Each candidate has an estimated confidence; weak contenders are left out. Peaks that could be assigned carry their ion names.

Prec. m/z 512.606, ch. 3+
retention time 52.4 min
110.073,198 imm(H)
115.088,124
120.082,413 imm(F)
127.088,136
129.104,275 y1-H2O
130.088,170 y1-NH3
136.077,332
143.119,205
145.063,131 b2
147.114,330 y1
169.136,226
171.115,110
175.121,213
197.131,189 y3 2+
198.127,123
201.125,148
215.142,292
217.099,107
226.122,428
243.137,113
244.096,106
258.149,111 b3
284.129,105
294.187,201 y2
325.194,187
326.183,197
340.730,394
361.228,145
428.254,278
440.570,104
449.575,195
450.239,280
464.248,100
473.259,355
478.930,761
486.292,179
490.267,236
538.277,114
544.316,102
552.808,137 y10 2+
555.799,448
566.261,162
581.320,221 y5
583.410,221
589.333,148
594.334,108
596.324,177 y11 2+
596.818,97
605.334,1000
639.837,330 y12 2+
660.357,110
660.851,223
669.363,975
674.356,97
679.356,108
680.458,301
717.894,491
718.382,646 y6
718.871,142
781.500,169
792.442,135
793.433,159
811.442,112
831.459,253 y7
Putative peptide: SGISSSSVLHGMVFK
Chance of being right: 0.99
Mods: none | Molecular formula: C67H110N18O21S | Intensity explained: 25% | Bonds covered: 10 of 14 | Taxon: Homo sapiens | Measured neutral mass: 1534.796 Da

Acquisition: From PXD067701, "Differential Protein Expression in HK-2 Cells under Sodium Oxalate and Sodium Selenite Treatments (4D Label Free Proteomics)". The sample material stems from Homo sapiens. Sample conditions: strain: HK-2; material: cells; treatment: sodium oxalate. The protease here was trypsin. Instrument: Q Exactive, HCD.